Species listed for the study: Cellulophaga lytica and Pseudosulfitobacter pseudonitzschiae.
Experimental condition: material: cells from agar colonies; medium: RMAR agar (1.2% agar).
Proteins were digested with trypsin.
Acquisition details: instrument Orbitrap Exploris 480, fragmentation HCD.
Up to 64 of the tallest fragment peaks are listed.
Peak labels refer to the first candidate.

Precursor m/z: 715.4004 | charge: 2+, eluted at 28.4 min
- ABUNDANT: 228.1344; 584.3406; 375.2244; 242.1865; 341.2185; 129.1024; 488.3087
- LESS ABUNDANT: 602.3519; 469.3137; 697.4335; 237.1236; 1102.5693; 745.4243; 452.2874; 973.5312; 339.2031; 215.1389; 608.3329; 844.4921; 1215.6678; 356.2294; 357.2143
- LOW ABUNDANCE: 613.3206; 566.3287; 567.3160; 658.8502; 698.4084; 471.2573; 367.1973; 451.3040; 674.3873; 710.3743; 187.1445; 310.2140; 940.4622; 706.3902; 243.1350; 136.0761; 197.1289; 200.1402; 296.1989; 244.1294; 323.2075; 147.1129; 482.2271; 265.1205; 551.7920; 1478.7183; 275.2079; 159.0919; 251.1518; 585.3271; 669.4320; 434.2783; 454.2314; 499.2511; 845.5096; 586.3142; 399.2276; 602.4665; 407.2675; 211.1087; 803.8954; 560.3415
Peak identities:
  147.1129 y1 +K
  275.2079 y2 +K
  560.3415 y5 +GVE
  674.3873 y6 +N
  745.4243 y7 +A
  844.4921 y8 +V
  973.5312 y9 +E
  1102.5693 y10 +E
  551.7920 y10++
  1215.6678 y11 +L
  608.3329 y11++
  658.8502 y12++ +T
  215.1389 b2 +LT
  586.3142 b5 +LEE
  129.1024 y1-H2O
  197.1289 b2-H2O
  310.2140 b3-H2O
  187.1445 a2
  706.3902 parent-H2O++
Leading candidate: LTLEEVANGVEKK
Confidence in the match: 0.99
Close rivals: n/a
Mods: none; Molecular formula: C62H108N16O22; Monoisotopic mass: 1428.7824 Da; Precursor mass error: +2.7 ppm; Share of listed intensity explained: 22%; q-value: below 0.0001; From protein: Chaperone protein DnaJ (dnaJ, F0RHQ9); Measured neutral mass: 1428.786 Da